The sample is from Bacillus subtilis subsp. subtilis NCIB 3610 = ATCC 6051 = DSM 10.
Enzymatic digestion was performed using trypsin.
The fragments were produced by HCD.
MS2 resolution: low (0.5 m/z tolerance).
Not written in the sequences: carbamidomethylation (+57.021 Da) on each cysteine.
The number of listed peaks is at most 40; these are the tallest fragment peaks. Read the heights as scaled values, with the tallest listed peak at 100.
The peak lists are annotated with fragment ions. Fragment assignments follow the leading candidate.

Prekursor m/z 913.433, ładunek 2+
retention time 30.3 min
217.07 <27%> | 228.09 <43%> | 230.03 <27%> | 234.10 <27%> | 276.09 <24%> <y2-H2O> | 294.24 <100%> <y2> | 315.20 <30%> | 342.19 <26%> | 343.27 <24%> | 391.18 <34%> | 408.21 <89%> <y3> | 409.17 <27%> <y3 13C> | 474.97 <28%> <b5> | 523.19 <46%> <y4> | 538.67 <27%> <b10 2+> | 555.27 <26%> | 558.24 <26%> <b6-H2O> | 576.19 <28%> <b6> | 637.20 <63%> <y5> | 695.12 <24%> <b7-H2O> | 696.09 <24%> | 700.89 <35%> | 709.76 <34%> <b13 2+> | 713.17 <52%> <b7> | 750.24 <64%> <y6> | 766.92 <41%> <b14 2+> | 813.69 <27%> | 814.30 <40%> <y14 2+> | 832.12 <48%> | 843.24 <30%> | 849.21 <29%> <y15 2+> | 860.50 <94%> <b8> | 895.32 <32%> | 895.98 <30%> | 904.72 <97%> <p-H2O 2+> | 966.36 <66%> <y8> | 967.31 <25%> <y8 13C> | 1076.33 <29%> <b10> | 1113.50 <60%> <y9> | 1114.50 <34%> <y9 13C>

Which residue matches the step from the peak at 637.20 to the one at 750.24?
The spacing of 113.04 matches leucine or isoleucine (L/I), whose residue mass is 113.08.

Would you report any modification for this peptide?
No.

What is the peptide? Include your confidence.
KASMGTHFSELNDNFK
P(correct): 99%